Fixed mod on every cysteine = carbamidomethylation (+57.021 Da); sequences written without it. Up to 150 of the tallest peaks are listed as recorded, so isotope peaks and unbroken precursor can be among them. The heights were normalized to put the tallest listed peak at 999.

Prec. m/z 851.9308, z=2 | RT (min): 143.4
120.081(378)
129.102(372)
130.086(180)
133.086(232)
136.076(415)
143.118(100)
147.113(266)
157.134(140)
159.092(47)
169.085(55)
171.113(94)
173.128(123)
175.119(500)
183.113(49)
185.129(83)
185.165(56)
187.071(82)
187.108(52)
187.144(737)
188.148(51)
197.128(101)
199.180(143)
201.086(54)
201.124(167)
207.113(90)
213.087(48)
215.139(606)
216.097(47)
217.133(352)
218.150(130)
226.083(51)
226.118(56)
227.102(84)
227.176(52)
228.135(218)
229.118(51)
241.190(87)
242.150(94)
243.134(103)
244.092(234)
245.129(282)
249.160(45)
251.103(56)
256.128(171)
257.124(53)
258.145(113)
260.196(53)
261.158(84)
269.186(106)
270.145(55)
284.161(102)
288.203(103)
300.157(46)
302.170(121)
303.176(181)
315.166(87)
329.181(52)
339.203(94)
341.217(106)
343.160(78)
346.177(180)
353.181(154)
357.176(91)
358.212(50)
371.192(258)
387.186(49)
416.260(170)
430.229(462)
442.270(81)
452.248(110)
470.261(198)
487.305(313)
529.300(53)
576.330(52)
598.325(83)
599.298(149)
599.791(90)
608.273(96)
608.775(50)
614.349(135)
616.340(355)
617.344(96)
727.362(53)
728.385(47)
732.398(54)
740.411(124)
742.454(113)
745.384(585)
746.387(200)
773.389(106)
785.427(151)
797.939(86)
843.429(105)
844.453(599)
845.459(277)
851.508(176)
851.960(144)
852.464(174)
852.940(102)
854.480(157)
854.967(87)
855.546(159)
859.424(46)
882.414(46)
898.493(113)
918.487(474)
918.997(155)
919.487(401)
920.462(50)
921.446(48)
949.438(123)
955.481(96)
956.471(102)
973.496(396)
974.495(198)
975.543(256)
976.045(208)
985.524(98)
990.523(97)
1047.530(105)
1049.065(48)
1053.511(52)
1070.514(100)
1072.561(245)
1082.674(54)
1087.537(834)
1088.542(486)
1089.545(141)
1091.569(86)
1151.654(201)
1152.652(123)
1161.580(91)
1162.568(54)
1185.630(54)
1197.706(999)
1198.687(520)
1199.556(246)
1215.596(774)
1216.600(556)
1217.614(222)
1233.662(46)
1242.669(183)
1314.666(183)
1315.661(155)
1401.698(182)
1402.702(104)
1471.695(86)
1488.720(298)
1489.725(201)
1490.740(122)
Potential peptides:
* TLSSVQNEVQ(+0.98)EALQR - 99%
Modifications: deamidation on Q10
Chemical formula: C70H119N21O28
Error: -3.7 ppm
Matched intensity: 45%
Precursor neutral mass: 1701.847 Da
Residues the ladder does not order: T1-L2, Q6-N7, E11-A12
Ion assignments:
175.119	y1
303.176	y2
416.260	y3
745.384	y6
844.453	y7
973.496	y8
1215.596	y10
1314.666	y11
1401.698	y12
1488.720	y13
215.139	b2
302.170	b3
859.424	b8
1087.537	b10
955.481	y8-H2O
956.471	y8-NH3
599.791	y10-NH3++
1471.695	y13-NH3
197.128	b2-H2O
284.161	b3-H2O
371.192	b4-H2O
470.261	b5-H2O
598.325	b6-H2O
599.298	b6-NH3
187.144	a2
843.429	parent-NH3++
157.134	AL-CO internal
173.128	LS-CO internal
183.113	LS-H2O internal
185.129	AL internal
187.108	SV internal
201.086	EA internal
201.124	LS internal
216.097	NE-CO internal
226.083	NE-H2O internal
228.135	VQ internal
229.118	EV internal
242.150	LQ internal
244.092	NE internal
315.166	SVQ internal
343.160	NEV internal
188.148	a2 isotope
746.387	y6 isotope
845.459	y7 isotope
974.495	y8 isotope
1088.542	b10 isotope
1089.545	b10 2nd isotope
1216.600	y10 isotope
1217.614	y10 2nd isotope
1315.661	y11 isotope
1402.702	y12 isotope
1489.725	y13 isotope
1490.740	y13 2nd isotope

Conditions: organism=Homo sapiens. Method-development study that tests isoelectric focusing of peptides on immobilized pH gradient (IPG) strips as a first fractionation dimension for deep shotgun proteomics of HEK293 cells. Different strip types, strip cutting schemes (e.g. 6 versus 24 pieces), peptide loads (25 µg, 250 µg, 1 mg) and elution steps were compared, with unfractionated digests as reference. The sample was digested using trypsin. Ions fragmented via HCD.